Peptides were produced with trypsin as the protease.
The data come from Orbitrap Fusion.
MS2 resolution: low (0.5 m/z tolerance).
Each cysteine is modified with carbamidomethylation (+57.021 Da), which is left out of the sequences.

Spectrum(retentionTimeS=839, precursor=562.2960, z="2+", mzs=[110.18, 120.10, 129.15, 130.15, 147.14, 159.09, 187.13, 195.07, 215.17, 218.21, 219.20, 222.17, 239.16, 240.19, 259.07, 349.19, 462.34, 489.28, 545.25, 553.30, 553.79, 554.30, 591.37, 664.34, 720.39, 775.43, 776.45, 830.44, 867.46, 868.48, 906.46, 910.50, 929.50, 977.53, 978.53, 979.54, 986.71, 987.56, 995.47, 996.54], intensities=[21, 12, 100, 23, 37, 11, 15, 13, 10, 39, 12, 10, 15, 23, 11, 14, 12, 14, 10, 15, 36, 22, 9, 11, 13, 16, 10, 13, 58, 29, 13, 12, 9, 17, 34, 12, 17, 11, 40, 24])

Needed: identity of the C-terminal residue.
Lysine (K)

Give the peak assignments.
| m/z | ion |
|---|---|
| 147.14 | y1+ +K |
| 218.21 | y2+ +A |
| 349.19 | y3+ +M |
| 462.34 | y4+ +L |
| 591.37 | y5+ +E |
| 720.39 | y6+ +E |
| 867.46 | y7+ +F |
| 995.47 | y8+ +Q |
| 775.43 | b6+ |
| 906.46 | b7+ +M |
| 977.53 | b8+ +A |
| 129.15 | y1-H2O+ |
| 978.53 | y8-NH3+ |
| 239.16 | b2-H2O+ |
| 240.19 | b2-NH3+ |
| 489.28 | b8++ or y8-H2O++ |
| 553.79 | parent-H2O++ |
| 120.10 | immonium F |
| 776.45 | b6+ isotope |
| 868.48 | y7+ isotope |
| 979.54 | y8-NH3+ isotope |
| 996.54 | y8+ isotope |

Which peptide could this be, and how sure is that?
KQFEELMAK (almost certain, 99%)

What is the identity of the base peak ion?
m/z 129.15 = y1-H2O+; the last residue (K), charge 1+ after loss of water.

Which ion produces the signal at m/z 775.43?
m/z 775.43 corresponds to b6+, i.e. the first 6 residues (KQFEEL), charge 1+.

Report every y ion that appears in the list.
y1, y2, y3, y4, y5, y6, y7 and y8.